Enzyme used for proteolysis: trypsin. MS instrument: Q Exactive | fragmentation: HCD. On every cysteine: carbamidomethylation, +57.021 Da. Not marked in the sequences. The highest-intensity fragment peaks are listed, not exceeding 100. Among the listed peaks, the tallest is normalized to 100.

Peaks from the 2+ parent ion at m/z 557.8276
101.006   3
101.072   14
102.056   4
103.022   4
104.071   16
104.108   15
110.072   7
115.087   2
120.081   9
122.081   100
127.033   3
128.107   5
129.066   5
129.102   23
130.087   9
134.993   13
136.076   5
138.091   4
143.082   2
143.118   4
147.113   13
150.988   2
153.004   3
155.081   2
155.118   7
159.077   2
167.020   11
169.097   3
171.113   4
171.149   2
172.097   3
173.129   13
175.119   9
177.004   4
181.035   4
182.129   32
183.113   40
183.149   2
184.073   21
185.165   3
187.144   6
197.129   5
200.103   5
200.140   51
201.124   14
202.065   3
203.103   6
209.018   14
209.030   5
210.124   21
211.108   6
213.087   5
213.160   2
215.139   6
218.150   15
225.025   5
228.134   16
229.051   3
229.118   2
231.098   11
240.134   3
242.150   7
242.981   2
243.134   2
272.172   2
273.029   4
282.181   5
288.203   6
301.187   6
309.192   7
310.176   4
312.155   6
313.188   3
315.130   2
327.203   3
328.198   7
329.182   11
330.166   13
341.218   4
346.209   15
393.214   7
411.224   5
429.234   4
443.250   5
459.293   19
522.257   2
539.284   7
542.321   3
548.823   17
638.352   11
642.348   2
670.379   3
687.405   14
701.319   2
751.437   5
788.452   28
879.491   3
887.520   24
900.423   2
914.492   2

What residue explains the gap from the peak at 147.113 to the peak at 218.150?
The peaks are 71.037 apart, matching alanine (A) with residue mass 71.037.

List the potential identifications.
QVVTEVLQAK (confidence 0.99)

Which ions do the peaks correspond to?
y(1)+: 147.113
y(2)+: 218.150
y(3)+: 346.209
y(4)+: 459.293
y(6)+: 687.405
y(7)+: 788.452
y(8)+: 887.520
b(2)+: 228.134
b(3)+: 327.203
y(1)-H2O+: 129.102
y(1)-NH3+: 130.087
y(2)-NH3+: 201.124
y(3)-H2O+: 328.198
y(3)-NH3+: 329.182
y(6)-NH3+: 670.379
b(2)-H2O+: 210.124
b(2)-NH3+: 211.108
b(3)-H2O+: 309.192
b(3)-NH3+: 310.176
b(4)-NH3+: 411.224
b(5)-H2O+: 539.284
b(6)-H2O+: 638.352
b(7)-H2O+: 751.437
b(8)-H2O+: 879.491
a(1)+: 101.072
a(2)+: 200.140
prec-H2O++: 548.823
VTE-H2O internal: 312.155
LQA internal: 313.188
VTE internal: 330.166
VLQ internal: 341.218
VVTE internal: 429.234
TEVL internal: 443.250
immonium E: 102.056